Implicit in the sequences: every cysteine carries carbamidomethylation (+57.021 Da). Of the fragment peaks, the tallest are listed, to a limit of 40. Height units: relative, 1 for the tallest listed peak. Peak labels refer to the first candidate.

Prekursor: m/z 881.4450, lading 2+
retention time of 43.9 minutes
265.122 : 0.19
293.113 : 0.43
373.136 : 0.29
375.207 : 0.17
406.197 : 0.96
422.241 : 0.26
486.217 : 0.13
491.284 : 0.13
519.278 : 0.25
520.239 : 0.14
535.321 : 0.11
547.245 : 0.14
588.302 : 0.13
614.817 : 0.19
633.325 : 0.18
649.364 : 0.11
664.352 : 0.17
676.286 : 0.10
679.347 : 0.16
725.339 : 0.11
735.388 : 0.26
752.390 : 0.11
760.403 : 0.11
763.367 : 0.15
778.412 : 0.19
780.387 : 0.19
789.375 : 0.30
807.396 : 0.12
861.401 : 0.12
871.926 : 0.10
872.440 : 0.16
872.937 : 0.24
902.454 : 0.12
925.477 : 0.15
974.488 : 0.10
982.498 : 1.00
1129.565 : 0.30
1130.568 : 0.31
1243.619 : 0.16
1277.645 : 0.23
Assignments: 422.241 y3 +QFK | 535.321 y4 +I | 649.364 y5 +N | 778.412 y6 +E | 925.477 y7 +F | 982.498 y8 +G | 1129.565 y9 +F | 1243.619 y10 +N | 735.388 y12^2 +LL | 293.113 b2 +YE | 406.197 b3 +L | 519.278 b4 +L | 633.325 b5 +N | 780.387 b6 +F | 760.403 y6-H2O | 763.367 b6-NH3 | 265.122 a2 | 491.284 a4 | 872.440 p-H2O^2 | 872.937 p-NH3^2 | 1130.568 y9+i
Matches:
  YELLNFGFENIQFK | 99%
Mods: none | Monoisotopic mass: 1760.8774 Da | Precursor error: -1.1 ppm | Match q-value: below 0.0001 | Measured neutral mass: 1760.875 Da | Order taken from the database: Y1-E2, Q12-K14

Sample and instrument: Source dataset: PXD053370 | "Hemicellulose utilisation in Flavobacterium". The specimen is from Flavobacterium sp. F52. Sample conditions: material: whole cells; medium: minimal A medium with glucose. Protein cleavage by trypsin. Measurements were performed with Orbitrap Fusion as the instrument.